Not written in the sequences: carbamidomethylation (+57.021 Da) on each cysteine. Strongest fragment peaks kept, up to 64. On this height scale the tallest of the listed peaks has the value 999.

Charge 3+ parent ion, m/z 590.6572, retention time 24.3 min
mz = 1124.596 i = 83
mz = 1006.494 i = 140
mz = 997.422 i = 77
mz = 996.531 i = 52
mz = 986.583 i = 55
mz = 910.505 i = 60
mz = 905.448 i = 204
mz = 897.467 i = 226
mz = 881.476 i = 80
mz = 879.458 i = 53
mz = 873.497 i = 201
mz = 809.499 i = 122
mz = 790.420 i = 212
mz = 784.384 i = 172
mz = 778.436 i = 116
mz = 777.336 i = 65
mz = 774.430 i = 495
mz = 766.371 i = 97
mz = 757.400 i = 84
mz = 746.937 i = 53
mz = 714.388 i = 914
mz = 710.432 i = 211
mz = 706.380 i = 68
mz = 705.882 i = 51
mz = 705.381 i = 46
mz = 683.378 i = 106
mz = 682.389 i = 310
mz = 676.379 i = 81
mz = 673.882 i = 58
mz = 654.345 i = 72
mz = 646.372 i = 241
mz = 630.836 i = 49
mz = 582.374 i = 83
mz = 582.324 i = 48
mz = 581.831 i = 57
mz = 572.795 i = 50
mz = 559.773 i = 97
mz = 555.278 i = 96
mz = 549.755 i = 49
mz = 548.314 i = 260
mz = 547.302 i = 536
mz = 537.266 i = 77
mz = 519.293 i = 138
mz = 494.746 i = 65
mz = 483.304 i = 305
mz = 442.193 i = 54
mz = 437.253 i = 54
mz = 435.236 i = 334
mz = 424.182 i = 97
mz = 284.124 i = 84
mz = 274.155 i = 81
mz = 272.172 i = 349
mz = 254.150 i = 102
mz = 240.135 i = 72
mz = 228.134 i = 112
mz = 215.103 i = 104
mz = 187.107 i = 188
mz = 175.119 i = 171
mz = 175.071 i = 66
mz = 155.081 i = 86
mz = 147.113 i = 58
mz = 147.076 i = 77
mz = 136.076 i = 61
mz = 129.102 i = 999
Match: AE(me)KPADGTLVQVPM(ox)KR
Posterior probability: 85%
Not ruled out: -
Modified residues: methylation on E2 and oxidation on M14
Elemental formula: C76H132N22O24S
Error: -0.4 ppm
Explained intensity: 57%
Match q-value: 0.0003
Explained peaks: y1 at 175.12 | a2 at 187.11 | b2 at 215.10 | int VQ at 228.13 | y4^2+ at 274.16 | int PAD at 284.12 | y7^2+ at 437.25 | int PADGT at 442.19 | y4-64 at 483.30 | y14^3+ at 519.29 | y4 at 547.30 | int PADGTL at 555.28 | y5-64 at 582.37 | y5 at 646.37 | y13-64^2+ at 682.39 | y13-18^2+ at 705.38 | y13-18^2+ M+1 at 705.88 | y13-18^2+ M+2 at 706.38 | y6-64 at 710.43 | y13^2+ at 714.39 | y6-17 at 757.40 | b8-18 at 766.37 | y6 at 774.43 | y14^2+ at 778.44 | b8 at 784.38 | y7-64 at 809.50 | y7 at 873.50 | b9-18 at 879.46 | b9 at 897.47 | y8 at 986.58 | b10 at 996.53 | b11 at 1124.60

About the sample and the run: The sample analysed here came from Prevotella intermedia ATCC 25611 = DSM 20706. Sample conditions: strain: ATCC 25611. Peptides were generated by digestion with trypsin. The instrument was Orbitrap Fusion Lumos.